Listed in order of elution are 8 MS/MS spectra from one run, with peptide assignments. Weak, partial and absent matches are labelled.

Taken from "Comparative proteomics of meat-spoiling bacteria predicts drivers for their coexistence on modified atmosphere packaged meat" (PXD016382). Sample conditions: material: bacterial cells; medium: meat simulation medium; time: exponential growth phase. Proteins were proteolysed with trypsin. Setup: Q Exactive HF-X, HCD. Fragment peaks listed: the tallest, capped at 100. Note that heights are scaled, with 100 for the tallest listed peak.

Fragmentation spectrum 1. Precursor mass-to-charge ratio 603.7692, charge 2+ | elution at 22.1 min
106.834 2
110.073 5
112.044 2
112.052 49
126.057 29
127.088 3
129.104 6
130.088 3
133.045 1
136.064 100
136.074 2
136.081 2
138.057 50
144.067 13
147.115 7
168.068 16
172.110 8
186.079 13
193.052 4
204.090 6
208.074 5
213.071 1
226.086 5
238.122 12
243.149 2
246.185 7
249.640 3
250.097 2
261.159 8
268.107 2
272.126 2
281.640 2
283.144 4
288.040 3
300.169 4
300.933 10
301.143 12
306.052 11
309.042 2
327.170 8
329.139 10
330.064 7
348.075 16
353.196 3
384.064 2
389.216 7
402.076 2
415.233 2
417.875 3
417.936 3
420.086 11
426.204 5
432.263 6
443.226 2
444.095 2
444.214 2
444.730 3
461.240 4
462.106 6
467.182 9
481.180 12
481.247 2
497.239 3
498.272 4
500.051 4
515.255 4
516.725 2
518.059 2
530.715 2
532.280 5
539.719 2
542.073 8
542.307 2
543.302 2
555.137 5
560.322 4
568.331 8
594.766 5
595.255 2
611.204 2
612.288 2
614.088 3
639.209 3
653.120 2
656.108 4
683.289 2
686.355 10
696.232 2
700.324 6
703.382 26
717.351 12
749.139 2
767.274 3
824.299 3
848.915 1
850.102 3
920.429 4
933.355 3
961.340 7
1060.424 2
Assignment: C[+39.9949]PTC[+57.0215]HGAGHVK
Match probability: 40%
Lower-ranked matches: something else (confidence 60%)
Ions assigned:
b9^2: 481.18
y6: 568.33
b9: 961.34
y1: 147.12
y2: 246.19
y1-18: 129.10
H immonium: 110.07
prec-18^2: 594.77
y7^2: 353.20
y1-17: 130.09
b8: 824.30
b5: 639.21
b7: 767.27
a9: 933.36
b6: 696.23
b10: 1060.42
prec-17^2: 595.26
b10^2: 530.72
C(cam) immonium: 133.05
a2: 213.07

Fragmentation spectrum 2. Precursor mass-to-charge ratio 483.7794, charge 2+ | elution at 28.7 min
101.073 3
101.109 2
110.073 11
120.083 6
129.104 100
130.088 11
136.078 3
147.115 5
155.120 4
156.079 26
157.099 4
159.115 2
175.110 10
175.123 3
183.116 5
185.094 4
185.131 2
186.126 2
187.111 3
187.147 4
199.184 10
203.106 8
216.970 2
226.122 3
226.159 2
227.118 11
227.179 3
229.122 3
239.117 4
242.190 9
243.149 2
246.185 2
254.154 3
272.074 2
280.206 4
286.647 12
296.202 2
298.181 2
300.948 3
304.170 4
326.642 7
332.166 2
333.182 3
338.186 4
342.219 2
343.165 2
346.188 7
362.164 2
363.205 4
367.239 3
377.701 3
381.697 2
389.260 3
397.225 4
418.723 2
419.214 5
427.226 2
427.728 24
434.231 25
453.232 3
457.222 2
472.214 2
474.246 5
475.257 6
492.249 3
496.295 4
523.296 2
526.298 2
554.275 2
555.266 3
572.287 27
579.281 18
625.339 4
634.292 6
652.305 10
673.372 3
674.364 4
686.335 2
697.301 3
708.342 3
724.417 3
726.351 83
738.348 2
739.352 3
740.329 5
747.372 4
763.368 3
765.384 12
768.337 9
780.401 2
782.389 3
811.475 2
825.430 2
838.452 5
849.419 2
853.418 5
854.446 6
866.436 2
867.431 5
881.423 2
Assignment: KNVEVGIAH
Match probability: 90%
Elemental formula: C42H71N13O13; Precursor error: +15.3 ppm; Taxon: Carnobacterium maltaromaticum
Ions assigned:
y1: 156.08
y2: 227.12
H immonium: 110.07
y8: 838.45
y4: 397.23
y5: 496.30
y6: 625.34
y6-18^2: 304.17
b2-17: 226.12
a1: 101.11
b8: 811.48
b2: 243.15
b3: 342.22

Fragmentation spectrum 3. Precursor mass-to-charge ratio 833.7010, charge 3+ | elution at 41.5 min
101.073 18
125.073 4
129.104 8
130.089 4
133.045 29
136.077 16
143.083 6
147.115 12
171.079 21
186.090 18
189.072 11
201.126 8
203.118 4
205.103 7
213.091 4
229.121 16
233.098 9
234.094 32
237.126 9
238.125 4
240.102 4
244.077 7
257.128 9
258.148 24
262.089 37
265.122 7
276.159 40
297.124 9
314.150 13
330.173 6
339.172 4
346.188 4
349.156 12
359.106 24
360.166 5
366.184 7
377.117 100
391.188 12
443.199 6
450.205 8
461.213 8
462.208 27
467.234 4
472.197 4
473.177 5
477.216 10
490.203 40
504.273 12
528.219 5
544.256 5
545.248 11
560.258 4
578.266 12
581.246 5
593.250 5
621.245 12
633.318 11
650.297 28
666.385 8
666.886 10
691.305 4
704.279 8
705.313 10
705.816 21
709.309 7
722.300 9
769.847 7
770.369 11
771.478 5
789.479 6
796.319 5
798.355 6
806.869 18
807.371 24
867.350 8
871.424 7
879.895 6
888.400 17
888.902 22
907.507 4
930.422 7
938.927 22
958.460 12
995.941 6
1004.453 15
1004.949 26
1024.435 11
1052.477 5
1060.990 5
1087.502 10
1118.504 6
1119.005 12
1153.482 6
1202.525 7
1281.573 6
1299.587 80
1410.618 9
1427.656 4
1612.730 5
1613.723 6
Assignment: C[+57.0215]TDLMTYGQQPDESTHELDEK via the M+2 peak
Match probability: 99%
Elemental formula: C102H157N27O42S2; Taxon: Carnobacterium maltaromaticum
Ions assigned:
b3: 377.12
y11: 1299.59
b4: 490.20
y2: 276.16
b2: 262.09
a2: 234.09
a1: 133.05
y11^2: 650.30
a4: 462.21
y17^2 iso1: 1004.95
b3-18: 359.11
y2-18: 258.15
y14^2 iso1: 807.37
y16^2: 938.93
y15^2 iso1: 888.90
y12-17^2: 705.82
Q immonium: 101.07
int. GQ: 186.09
y14^2: 806.87
y15^2: 888.40
Y immonium: 136.08
int. DL: 229.12
y17^2: 1004.45
int. GQQ: 314.15
y3: 391.19
b5: 621.25
y19^2 iso1: 1119.01
y4: 504.27
int. YGQ: 349.16
y8: 958.46
y1: 147.12
y5: 633.32
y9: 1087.50
int. YGQQ: 477.22
int. QQ: 257.13
int. TY-28: 237.13
int. MT: 233.10
b6: 722.30
y12-17: 1410.62
b6-18: 704.28
y1-18: 129.10
int. DL-28: 201.13
int. TDLM: 461.21
b7-18: 867.35
int. TYGQ: 450.21
y7: 871.42
b2-18: 244.08
y13-17^2: 769.85
int. MT-28: 205.10
int. TY: 265.12
y10: 1202.53
y15-17^2: 879.90
y17-17^2: 995.94
y14-17^2: 798.36
y11-18: 1281.57
int. TDL: 330.17
y19^2: 1118.50
y14 iso1: 1613.72
y18^2: 1060.99
y10-17^2: 593.25
y18-17^2: 1052.48
y14: 1612.73
y9^2: 544.26
int. DLM: 360.17
y12: 1427.66
b4-18: 472.20
y1-17: 130.09
int. PD: 213.09

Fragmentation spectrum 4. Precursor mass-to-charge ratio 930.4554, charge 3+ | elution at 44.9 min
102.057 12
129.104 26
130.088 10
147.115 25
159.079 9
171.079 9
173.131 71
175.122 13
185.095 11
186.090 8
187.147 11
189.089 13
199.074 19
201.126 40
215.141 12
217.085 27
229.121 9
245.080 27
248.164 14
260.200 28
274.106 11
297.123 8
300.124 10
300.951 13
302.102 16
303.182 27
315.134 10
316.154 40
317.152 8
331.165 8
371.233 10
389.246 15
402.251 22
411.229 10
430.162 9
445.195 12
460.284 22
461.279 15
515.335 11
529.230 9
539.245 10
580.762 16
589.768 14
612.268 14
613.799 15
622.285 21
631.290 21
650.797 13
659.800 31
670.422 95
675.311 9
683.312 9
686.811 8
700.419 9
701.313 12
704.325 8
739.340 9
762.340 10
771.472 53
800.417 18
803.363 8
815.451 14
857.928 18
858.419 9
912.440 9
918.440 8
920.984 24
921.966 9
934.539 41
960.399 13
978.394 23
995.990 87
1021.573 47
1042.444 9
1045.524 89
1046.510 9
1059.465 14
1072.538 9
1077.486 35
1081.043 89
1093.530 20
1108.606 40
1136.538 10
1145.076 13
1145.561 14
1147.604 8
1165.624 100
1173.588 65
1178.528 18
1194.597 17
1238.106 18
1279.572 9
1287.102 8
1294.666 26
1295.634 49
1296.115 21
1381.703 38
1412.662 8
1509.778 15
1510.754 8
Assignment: ESSKNESSEVTTGASEGSSYTPLAELK via the M+1 peak
Match probability: 99%
Elemental formula: C115H186N30O50; Taxon: Carnobacterium maltaromaticum
Ions assigned:
y11: 1165.62
y6: 670.42
int. VT-28: 173.13
y7: 771.47
y9: 1021.57
y8: 934.54
y10: 1108.61
int. VT: 201.13
int. SEV: 316.15
y13: 1381.70
b10: 1077.49
b13-18^2: 659.80
y2: 260.20
b2: 217.09
y12: 1294.67
y1-18: 129.10
y1: 147.12
y4: 460.28
b12-18^2: 631.29
b2-18: 199.07
b11: 1178.53
b11-18^2: 580.76
y15: 1509.78
y3: 389.25
b10-18: 1059.47
b11^2: 589.77
a2: 189.09
b9-18: 960.40
a1: 102.06
int. SEG: 274.11
int. PLAE: 411.23
b7: 762.34
y1-17: 130.09
y3-18: 371.23
b10^2: 539.25
b12: 1279.57
b5-17: 529.23
b6: 675.31
int. TG: 159.08
int. EV: 229.12
b14^2: 704.33
b16-18^2: 803.36
int. TTGA: 331.17
y11-18: 1147.60
int. TGAS: 317.15

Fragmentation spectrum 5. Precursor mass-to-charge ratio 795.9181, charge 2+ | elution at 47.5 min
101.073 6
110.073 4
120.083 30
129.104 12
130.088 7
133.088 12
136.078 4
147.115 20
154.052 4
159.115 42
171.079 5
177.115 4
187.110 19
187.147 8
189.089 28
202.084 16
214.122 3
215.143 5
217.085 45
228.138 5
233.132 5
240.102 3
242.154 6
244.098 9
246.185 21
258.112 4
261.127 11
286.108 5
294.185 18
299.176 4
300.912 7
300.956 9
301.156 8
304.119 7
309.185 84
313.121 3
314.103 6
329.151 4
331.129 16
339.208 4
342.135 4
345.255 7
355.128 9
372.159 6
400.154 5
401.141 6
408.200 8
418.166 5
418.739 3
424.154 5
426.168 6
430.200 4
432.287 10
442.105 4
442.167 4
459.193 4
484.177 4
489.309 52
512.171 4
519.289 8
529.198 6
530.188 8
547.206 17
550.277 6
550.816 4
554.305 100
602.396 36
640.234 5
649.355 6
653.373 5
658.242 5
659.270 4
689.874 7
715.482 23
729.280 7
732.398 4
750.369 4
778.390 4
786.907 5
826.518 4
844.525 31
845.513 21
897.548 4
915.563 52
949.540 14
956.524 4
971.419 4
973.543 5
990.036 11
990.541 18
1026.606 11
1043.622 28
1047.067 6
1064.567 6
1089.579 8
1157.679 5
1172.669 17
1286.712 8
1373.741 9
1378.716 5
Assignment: SESNEQAEIIGSVVK via the M+1 peak
Match probability: 99%
Elemental formula: C66H112N18O27; Taxon: Carnobacterium maltaromaticum
Ions assigned:
y9: 915.56
y5: 489.31
b2: 217.09
y6: 602.40
y8: 844.53
y10: 1043.62
a2: 189.09
y7: 715.48
y2: 246.19
y1: 147.12
b5: 547.21
y11: 1172.67
int. ESN: 331.13
y1-18: 129.10
y10-17: 1026.61
y4: 432.29
y13: 1373.74
y12: 1286.71
b3: 304.12
y3: 345.26
y1-17: 130.09
b7-17: 729.28
int. NEQ: 372.16
b5-18: 529.20
Q immonium: 101.07
b3-18: 286.11
b6-17: 658.24
b4-18: 400.15
prec-17^2: 786.91
b4: 418.17
y9-18: 897.55
y8-18: 826.52
int. EQA: 329.15
int. ESN-18: 313.12

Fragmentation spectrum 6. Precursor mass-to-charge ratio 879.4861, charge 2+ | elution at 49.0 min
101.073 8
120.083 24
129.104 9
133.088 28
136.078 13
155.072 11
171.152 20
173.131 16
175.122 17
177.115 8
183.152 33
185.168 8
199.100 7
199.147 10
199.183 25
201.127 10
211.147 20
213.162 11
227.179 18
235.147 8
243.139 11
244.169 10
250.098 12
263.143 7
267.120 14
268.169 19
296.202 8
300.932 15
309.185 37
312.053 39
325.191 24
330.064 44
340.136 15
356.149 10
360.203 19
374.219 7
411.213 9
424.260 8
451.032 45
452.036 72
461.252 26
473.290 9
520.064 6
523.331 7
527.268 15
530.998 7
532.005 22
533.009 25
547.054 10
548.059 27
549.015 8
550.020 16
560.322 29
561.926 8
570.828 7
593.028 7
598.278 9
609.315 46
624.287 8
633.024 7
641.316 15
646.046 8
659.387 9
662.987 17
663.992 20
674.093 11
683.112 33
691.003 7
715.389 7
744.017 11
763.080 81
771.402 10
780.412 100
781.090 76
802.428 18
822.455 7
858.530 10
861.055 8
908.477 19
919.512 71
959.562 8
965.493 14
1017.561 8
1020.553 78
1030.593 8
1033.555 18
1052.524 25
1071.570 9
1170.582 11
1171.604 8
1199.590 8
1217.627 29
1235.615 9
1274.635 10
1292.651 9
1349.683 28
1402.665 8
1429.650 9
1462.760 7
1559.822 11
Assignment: VVPLGGW[+15.9949]NPYVVSAQR
Match probability: 90%
Elemental formula: C81H124N22O22; Precursor error: +18.0 ppm
Ions assigned:
y14^2: 780.41
y8: 919.51
y10-18^2: 609.32
y10-18: 1217.63
y5: 560.32
y12: 1349.68
y4: 461.25
int. PLGG: 325.19
a2: 171.15
int. PLG: 268.17
y9: 1033.56
y1: 175.12
int. PLGGW[+15.9949]N: 641.32
int. PLGGW[+15.9949]: 527.27
Y immonium: 136.08
y14: 1559.82
y14-18^2: 771.40
b2: 199.15
y11-18: 1274.64
y11: 1292.65
y6: 659.39
Q immonium: 101.07
b3: 296.20
b6: 523.33
y7: 822.46
y13: 1462.76
y3: 374.22

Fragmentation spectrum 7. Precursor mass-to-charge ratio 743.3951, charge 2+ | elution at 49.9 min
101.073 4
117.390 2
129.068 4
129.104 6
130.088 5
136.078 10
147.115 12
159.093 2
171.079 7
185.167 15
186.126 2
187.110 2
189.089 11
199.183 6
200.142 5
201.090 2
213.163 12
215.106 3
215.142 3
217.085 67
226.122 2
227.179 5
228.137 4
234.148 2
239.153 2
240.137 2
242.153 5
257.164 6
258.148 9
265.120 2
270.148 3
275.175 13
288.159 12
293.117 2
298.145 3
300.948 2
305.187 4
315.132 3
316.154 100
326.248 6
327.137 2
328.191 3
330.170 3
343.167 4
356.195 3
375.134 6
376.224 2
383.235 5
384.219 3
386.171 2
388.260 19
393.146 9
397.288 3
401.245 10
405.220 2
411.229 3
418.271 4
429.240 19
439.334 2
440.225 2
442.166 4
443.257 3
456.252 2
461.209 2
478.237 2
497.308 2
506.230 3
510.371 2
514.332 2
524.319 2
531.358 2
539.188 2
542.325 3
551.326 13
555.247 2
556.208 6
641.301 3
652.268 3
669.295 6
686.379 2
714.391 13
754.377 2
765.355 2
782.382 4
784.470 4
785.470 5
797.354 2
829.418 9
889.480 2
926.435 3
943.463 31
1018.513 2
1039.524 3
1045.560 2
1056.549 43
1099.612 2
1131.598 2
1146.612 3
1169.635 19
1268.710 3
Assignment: TDVILNDYYLQK via the M+1 peak
Match probability: 99%
Elemental formula: C68H105N15O22
Ions assigned:
b3: 316.15
b2: 217.09
y8: 1056.55
y7: 943.46
b4: 429.24
y3: 388.26
y9: 1169.64
int. VI-28: 185.17
y4: 551.33
y2: 275.18
y5: 714.39
y1: 147.12
int. VI: 213.16
a3: 288.16
a2: 189.09
a4: 401.25
Y immonium: 136.08
y2-17: 258.15
y6: 829.42
int. NDY: 393.15
y2-18: 257.16
int. NDYY: 556.21
int. VIL: 326.25
int. IL-28: 199.18
y1-18: 129.10
y1-17: 130.09
int. IL: 227.18
int. LQ: 242.15
int. LN-28: 200.14
int. LN: 228.14
Q immonium: 101.07
int. DYY: 442.17
int. LND: 343.17
y8-17: 1039.52
int. DVI: 328.19
y7-17: 926.44
b3-18: 298.15
b4-18: 411.23
int. DV: 215.11
int. LNDY: 506.23
y10: 1268.71
b5: 542.33
int. DV-28: 187.11
int. YY: 327.14
a5: 514.33
int. ILND: 456.25
int. YYL: 440.23
int. YLQ: 405.22
b7-17: 754.38
b5-18: 524.32

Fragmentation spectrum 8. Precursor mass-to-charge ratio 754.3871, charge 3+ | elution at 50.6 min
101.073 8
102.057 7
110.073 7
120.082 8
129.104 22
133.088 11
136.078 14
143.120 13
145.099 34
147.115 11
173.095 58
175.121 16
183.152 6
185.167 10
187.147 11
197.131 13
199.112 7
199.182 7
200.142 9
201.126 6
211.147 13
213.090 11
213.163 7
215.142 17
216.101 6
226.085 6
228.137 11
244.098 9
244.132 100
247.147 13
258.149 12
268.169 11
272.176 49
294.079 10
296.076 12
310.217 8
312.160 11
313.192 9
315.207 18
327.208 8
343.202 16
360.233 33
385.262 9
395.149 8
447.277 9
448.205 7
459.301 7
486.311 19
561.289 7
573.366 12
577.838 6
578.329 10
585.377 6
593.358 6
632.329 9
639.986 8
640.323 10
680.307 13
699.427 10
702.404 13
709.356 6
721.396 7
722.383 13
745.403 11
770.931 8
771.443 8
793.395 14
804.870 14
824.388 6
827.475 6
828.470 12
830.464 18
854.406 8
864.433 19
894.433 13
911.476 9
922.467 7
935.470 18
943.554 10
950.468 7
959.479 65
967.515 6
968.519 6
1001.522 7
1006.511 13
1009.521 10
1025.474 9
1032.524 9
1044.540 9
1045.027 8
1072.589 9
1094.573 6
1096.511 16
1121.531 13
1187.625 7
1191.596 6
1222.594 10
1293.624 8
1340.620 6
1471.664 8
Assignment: TAAVPIVHMMDTAAEEGNFKK via the M+1 peak
Match probability: 99%
Elemental formula: C98H158N26O31S2; Taxon: Carnobacterium maltaromaticum
Ions assigned:
b3: 244.13
y17^2: 959.48
b2: 173.10
a2: 145.10
y1-18: 129.10
a4: 315.21
b4: 343.20
y14^2: 804.87
y6: 722.38
int. AVP: 268.17
y1: 147.12
y19^2: 1044.54
int. PIVH: 447.28
int. VPI: 310.22
y15^2: 854.41
y13: 1471.66
F immonium: 120.08
y8: 922.47
H immonium: 110.07
E immonium: 102.06
y17-18^2: 950.47
y12: 1340.62
y10: 1094.57